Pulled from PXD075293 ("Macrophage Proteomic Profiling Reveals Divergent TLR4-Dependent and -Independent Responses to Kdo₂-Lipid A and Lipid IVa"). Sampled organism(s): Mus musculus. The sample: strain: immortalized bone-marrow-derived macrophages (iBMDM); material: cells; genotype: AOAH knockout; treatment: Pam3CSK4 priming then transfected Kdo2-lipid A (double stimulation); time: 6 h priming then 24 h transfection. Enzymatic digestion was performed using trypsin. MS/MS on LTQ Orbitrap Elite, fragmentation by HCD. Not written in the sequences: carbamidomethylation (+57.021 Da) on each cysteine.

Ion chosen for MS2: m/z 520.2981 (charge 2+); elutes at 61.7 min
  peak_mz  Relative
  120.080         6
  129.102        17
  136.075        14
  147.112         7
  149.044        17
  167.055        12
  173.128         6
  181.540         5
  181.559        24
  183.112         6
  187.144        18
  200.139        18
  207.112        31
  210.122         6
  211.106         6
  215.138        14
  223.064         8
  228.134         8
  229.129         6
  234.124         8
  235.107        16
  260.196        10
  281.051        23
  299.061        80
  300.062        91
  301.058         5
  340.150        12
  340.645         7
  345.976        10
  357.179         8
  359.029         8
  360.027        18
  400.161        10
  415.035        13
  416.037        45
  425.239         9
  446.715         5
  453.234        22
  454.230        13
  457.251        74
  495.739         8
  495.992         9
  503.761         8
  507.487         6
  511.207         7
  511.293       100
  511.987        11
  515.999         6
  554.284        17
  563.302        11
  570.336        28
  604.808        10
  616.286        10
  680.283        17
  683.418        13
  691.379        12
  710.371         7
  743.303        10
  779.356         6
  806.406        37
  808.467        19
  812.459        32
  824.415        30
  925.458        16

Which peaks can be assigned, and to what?
p-18(2+): 511.293
y4: 457.251
y7: 812.459
y5: 570.336
b4-17: 453.234
a2: 200.139
y6: 683.418
b3-17: 340.150
b2: 228.134
b3: 357.179
b2-18: 210.122
b2-17: 211.106
y4(2+): 229.129

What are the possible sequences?
QVEILPQGR
Confidence in the match: very strong
Lower-ranked matches: none close